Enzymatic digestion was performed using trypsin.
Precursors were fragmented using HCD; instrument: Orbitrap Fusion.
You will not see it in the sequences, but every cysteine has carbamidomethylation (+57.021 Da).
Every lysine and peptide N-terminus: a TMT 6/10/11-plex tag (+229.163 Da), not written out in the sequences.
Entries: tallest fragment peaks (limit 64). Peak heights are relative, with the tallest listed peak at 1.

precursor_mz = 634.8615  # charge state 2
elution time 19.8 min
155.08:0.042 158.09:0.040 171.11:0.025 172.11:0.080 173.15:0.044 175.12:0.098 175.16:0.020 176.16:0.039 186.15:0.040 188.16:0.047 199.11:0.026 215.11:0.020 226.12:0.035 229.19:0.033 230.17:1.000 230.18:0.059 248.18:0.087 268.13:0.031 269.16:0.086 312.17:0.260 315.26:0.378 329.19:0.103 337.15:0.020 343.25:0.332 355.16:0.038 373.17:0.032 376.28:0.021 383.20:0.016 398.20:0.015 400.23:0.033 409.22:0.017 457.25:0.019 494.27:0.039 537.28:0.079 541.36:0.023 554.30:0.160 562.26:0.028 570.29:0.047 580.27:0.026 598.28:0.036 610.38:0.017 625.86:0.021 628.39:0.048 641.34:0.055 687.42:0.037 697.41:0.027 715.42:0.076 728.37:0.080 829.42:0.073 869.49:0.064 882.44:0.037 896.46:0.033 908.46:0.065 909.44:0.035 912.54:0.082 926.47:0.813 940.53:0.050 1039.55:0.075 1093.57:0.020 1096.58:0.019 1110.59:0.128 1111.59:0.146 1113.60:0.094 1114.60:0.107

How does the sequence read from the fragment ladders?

Precursor m/z 634.8615, charge 2+, neutral mass 1267.708 Da.

Beginning at water plus a proton (19.018), read the y ions from the C-terminus:
y1 175.12: +156.10 = R
y3 329.19: +154.07 = a gap, perhaps G + P
y4 400.23: +71.04 = A
y5 457.25: +57.02 = G
y6 554.30: +97.05 = P
y7 641.34: +87.04 = S
y8 728.37: +87.03 = S
y9 829.42: +101.05 = T
y10 926.47: +97.05 = P
Whole peptide (MH+) minus the last y ion: 342.25 = L/I with the terminal +229.16

The b-ion series, read from the N-terminus, with a start of 1.007 (one proton):
b1 343.25: +342.24 = L/I with the terminal +229.16
b3 541.36: +198.11 = a gap, perhaps P + T
b4 628.39: +87.03 = S
b5 715.42: +87.03 = S
b7 869.49: +154.07 = a gap, perhaps G + P
b8 940.53: +71.04 = A
Delta (MH+ - H2O - last b): 310.18 = an unassigned stretch

Reading, N- to C-terminus: LPTSSPGA[154.07]R (unresolved stretches are given as masses). Any L could be I.

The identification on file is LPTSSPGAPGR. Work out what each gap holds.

Gap 154.07 -> PG (154.074)
The whole peptide comes to 1267.709 Da, against 1267.708 measured.

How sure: very high, 99%
Peaks accounted for: 230.17 -> intact tag, 926.47 -> y10, 315.26 -> a1, 343.25 -> b1, 312.17 -> y3-NH3, 554.30 -> y6, 329.19 -> y3, 175.12 -> y1, 912.54 -> a8, 728.37 -> y8, 537.28 -> y6-NH3, 715.42 -> b5, 829.42 -> y9, 908.46 -> y10-H2O, 869.49 -> b7, 641.34 -> y7, 940.53 -> b8, 628.39 -> b4, 155.08 -> internal PG, 158.09 -> y1-NH3, 687.42 -> a5, 226.12 -> internal PGA, 909.44 -> y10-NH3, 400.23 -> y4, 373.17 -> internal PTSS, 697.41 -> b5-H2O, 199.11 -> internal PT, 171.11 -> internal PT-CO, 541.36 -> b3, 625.86 -> parent-H2O++, 215.11 -> y2-NH3, 457.25 -> y5, 610.38 -> b4-H2O, 383.20 -> y4-NH3